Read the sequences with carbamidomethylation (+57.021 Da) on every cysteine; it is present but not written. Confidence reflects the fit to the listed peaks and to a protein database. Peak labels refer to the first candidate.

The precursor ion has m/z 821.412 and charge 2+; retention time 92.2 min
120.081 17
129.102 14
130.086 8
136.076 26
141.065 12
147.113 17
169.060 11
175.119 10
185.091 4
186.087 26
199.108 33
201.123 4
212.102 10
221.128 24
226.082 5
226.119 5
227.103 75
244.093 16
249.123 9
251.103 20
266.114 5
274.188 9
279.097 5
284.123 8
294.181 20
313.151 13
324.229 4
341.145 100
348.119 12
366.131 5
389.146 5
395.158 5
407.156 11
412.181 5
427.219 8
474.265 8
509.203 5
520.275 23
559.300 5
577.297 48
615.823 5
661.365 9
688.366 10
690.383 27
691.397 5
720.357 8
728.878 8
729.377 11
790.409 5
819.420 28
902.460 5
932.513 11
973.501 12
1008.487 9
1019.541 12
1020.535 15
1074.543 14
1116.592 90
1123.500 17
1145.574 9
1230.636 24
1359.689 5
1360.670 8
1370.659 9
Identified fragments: 120.08: F immonium, 129.10: y1-H2O+, 130.09: y1-NH3+, 147.11: y1+, 169.06: b2-NH3+, 185.09: internal PS, 186.09: b2+, 199.11: internal PE-CO, 201.12: internal SI, 212.10: internal NP, 226.08: internal EN-H2O, 227.10: internal PE, 244.09: internal EN, 266.11: b3-NH3+, 284.12: internal GPE, 294.18: y2+, 341.15: internal NPE, 395.16: b4-NH3+, 412.18: b4+, 427.22: internal PSIE, 509.20: b5-NH3+, 520.28: y4+, 577.30: y5+, 615.82: y11++, 690.38: y6+, 720.36: y13-NH3++, 728.88: y13++, 729.38: y13++ 13C, 819.42: y7+, 932.51: y8+, 1019.54: y9+, 1116.59: y10+, 1230.64: y11+, 1359.69: y12+
Likeliest peptide: ANPENPSIELGPEFK, probability 99%
Mods: none
Cleavages seen: 12 of 14
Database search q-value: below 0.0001
Precursor neutral mass: 1640.809 Da
Stretches of unproven order: A1-N2, P12-E13

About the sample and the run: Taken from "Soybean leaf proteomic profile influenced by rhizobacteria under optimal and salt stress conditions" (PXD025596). Taxonomy: Glycine max. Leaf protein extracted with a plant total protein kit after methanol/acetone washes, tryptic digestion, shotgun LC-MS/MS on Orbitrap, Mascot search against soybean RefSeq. The protease here was trypsin. The peptides were measured on Q Exactive HF.